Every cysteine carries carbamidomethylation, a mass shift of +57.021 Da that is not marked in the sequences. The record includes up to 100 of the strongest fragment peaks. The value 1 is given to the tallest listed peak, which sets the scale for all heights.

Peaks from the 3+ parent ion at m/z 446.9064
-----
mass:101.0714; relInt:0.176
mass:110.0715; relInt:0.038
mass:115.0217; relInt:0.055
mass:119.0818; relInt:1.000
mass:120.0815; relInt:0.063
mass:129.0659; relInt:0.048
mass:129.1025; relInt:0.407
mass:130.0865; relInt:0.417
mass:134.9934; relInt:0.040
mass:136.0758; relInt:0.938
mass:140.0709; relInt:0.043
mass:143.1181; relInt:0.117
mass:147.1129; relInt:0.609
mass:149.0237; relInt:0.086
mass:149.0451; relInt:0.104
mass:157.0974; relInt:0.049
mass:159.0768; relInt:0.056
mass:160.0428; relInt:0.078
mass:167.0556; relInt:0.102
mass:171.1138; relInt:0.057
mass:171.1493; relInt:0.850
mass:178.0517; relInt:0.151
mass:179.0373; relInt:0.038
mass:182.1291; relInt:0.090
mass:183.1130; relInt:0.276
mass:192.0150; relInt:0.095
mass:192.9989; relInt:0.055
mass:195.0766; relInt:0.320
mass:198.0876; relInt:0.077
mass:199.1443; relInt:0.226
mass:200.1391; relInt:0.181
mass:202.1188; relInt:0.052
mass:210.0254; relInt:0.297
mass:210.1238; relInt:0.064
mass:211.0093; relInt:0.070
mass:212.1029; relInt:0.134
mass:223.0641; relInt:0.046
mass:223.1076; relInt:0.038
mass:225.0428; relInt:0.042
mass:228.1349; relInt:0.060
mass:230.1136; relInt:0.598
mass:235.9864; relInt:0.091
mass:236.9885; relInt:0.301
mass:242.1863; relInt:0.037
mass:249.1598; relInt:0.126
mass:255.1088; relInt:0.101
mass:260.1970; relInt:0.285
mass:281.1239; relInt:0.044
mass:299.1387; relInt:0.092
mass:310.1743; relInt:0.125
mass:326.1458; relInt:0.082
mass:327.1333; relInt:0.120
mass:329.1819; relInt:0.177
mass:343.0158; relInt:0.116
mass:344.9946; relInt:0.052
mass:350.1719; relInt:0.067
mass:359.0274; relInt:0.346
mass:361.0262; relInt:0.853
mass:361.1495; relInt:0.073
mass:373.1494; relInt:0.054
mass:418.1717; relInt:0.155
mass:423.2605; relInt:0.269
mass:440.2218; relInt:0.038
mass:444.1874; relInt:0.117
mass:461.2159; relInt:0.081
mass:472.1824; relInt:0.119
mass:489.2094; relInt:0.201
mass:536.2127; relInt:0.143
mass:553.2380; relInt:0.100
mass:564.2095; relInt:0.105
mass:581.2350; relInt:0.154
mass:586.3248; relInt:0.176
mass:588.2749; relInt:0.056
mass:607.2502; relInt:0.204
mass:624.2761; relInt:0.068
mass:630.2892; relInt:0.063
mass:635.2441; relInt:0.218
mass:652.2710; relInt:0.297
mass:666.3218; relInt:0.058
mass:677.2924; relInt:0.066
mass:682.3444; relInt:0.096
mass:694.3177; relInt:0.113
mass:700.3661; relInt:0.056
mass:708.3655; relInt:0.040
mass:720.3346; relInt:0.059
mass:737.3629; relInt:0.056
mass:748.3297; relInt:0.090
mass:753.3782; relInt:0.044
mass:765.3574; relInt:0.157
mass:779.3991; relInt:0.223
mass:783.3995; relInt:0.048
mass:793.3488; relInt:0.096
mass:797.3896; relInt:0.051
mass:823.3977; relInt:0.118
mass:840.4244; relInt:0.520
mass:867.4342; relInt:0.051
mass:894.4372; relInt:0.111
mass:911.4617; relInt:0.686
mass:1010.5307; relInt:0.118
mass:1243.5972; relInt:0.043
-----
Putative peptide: TQVVAGT(-h2o)NYYIK
Certainty: 90%
Modifications: dehydration on T7 | Intensity explained: 38% | Bonds covered: 10 of 11 | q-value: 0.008 | Source protein: Cystatin-A (CSTA, P01040) | Residues: 45-56 | Species: Homo sapiens
Assigned peaks:
101.0714 → Q immonium
129.1025 → y1-H2O
130.0865 → y1-NH3
136.0758 → Y immonium
147.1129 → y1
202.1188 → a2
212.1029 → b2-H2O
228.1349 → int. VAG
230.1136 → b2
242.1863 → y2-H2O
255.1088 → int. GT(-h2o)N
260.1970 → y2
326.1458 → int. AGT(-h2o)N
329.1819 → b3
361.1495 → int. T(-h2o)NY
418.1717 → int. GT(-h2o)NY
423.2605 → y3
586.3248 → y4
700.3661 → y5
783.3995 → y6
823.3977 → y7-NH3
840.4244 → y7
894.4372 → y8-NH3
911.4617 → y8
1010.5307 → y9

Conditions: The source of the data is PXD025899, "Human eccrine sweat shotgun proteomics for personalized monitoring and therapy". The analysed material came from Homo sapiens. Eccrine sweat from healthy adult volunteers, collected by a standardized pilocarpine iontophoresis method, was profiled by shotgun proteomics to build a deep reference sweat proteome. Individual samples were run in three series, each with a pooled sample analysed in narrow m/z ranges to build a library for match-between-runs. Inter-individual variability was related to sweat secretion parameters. Sample details: material: eccrine sweat; clinical group: healthy. Cleaved with trypsin. The data come from Q Exactive Plus. Fragment m/z values are singly charged equivalents where a charge could be assigned, and as recorded otherwise.